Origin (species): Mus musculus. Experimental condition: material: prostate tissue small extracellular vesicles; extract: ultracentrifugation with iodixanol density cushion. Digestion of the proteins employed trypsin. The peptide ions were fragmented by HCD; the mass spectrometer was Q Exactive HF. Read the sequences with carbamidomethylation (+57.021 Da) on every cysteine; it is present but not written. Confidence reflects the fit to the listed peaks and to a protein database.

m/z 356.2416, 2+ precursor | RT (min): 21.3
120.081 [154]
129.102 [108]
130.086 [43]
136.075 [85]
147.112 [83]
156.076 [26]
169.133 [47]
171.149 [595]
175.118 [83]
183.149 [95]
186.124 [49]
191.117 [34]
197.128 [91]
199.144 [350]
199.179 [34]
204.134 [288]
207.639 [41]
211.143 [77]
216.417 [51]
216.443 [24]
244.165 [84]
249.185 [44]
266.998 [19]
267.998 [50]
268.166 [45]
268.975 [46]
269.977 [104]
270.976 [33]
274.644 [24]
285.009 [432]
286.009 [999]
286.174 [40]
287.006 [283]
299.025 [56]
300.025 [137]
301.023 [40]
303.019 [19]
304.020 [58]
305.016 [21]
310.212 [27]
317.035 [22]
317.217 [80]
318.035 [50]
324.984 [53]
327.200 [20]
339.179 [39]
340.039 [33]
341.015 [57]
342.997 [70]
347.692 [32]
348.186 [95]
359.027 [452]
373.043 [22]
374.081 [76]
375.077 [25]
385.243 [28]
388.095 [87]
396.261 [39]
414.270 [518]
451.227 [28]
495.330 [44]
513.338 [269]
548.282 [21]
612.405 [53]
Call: VVVPLGK (99%)
Mods: none | Formula: C34H62N8O8 | Precursor mass error: -0.6 ppm | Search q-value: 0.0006 | Specificity: one end was not made by the enzyme
Interpreted peaks: 129.10 = y1-H2O; 130.09 = y1-NH3; 147.11 = y1; 171.15 = a2; 186.12 = y2-H2O; 199.14 = b2; 204.13 = y2; 207.64 = y4 2+; 268.17 = int(PLG); 310.21 = int(VPL); 317.22 = y3; 396.26 = y4-H2O; 414.27 = y4; 513.34 = y5; 612.41 = y6